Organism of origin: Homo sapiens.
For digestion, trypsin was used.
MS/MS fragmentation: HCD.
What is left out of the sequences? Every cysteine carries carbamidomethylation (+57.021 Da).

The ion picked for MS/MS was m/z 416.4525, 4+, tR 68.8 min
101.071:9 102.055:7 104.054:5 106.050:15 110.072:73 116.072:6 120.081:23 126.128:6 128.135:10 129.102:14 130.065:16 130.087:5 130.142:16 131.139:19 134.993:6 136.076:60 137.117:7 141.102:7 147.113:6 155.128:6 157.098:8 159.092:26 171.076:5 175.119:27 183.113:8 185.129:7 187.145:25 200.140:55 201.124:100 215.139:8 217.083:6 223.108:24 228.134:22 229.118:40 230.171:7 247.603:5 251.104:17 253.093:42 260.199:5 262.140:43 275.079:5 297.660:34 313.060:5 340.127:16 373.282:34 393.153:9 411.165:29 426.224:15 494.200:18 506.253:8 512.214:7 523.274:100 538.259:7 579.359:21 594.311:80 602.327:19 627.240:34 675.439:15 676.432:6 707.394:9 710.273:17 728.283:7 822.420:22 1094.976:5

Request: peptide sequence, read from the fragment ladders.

Given a precursor m/z of 416.4525 and a charge of 4+, the neutral mass equals 1661.781 Da.

y series, C-terminal residue first, counted from water plus a proton (19.018):
y1 175.119: +156.101 = R
y3 426.224: +251.105 = possibly H + N (order not shown)
y4 523.274: +97.050 = P
y5 594.311: +71.037 = A
y6 707.394: +113.083 = L/I
y7 822.420: +115.026 = D
The gap from the last y ion to the whole peptide (MH+) is 840.37, which corresponds to residues left unassigned

Beginning at a proton (1.007), read the b ions from the N-terminus:
b2 253.093: +252.086 = possibly D + H (order not shown)
b3 340.127: +87.034 = S
b4 411.165: +71.038 = A
b5 512.214: +101.049 = T
b6 627.240: +115.026 = D
b7 728.283: +101.043 = T

Given the precursor mass, the b ion at 728.283 and the y ion at 822.420 break bonds that are 113.09 apart: L/I

Partial sequence: [gap 252.086]SATDTLDLAP[gap 251.105]R. Mass does not tell L from I, so L stands for either.

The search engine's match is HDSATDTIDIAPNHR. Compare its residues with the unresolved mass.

The gap of 252.086 is HD, calculated 252.086.
The gap of 251.105 is NH, calculated 251.102.
Whole peptide: calculated 1661.776 Da, measured 1661.781.

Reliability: confident
Labelled peaks: y1 +R = 175.12, y3 +NH = 426.22, y4 +P = 523.27, y4 2+ = 262.14, y5 +A = 594.31, y5 2+ = 297.66, y6 +I = 707.39, y7 +D = 822.42, b2 +HD = 253.09, b3 +S = 340.13, b4 +A = 411.17, b5 +T = 512.21, b6 +D = 627.24, b7 +T = 728.28, y4-NH3 = 506.25, b4-H2O = 393.15, b5-H2O = 494.20, b5-H2O 2+ = 247.60, b7-H2O = 710.27, IA internal = 185.13, TI-CO internal = 187.15, ID-CO internal = 201.12, TI internal = 215.14, TD internal = 217.08, ID internal = 229.12, immonium H = 110.07